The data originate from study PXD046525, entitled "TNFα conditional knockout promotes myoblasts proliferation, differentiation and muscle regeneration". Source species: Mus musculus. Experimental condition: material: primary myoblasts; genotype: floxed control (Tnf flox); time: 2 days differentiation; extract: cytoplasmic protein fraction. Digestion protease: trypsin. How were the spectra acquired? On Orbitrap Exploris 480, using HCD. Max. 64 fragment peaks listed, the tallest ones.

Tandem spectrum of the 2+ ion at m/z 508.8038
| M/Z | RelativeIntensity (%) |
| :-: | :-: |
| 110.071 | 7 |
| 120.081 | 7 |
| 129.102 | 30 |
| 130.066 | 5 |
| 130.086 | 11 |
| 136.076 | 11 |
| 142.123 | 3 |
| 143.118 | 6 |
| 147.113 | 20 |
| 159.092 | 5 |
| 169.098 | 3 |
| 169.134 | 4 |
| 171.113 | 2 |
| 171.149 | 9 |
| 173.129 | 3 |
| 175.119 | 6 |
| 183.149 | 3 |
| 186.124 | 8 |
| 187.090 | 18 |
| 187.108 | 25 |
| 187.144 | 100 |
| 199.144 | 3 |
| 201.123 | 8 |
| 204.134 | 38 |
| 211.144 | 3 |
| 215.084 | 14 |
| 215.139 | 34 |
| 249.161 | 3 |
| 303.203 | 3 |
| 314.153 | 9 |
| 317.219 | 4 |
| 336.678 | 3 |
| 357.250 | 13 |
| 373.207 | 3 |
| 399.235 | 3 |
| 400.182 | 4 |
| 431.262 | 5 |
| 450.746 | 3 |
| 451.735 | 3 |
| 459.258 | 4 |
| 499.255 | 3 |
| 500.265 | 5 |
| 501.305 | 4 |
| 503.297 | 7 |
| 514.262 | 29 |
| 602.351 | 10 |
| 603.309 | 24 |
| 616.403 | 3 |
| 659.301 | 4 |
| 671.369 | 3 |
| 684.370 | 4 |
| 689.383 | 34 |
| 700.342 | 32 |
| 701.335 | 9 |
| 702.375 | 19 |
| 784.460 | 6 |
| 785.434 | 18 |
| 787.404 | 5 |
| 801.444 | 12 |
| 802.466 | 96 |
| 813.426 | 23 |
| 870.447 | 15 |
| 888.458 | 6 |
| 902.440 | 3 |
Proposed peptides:
* TILSTGSPLK: near certain, 99%
Elemental formula: C45H81N11O15 | Theoretical neutral mass: 1015.5914 Da | Matched intensity: 49% | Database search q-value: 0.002 | Source protein: Acetoacetyl-CoA synthetase (Aacs, Q9D2R0) | Species: Mus musculus | Termini: one end was not made by the enzyme | Residues whose order the peaks leave open: T1-I2, G6-S7, P8-L9
Fragment matches:
a2: 187.144
y8: 802.466
b2: 215.139
y7: 689.383
y1-H2O: 129.102
y1: 147.113
y8-NH3: 785.434
y3: 357.250
y1-NH3: 130.086
y6: 602.351
internal LS: 201.123
y8-H2O: 784.460
y5: 501.305
internal PL-CO: 183.149
y7-NH3 2+: 336.678
y7-H2O: 671.369
internal LS-CO: 173.129
internal PL: 211.144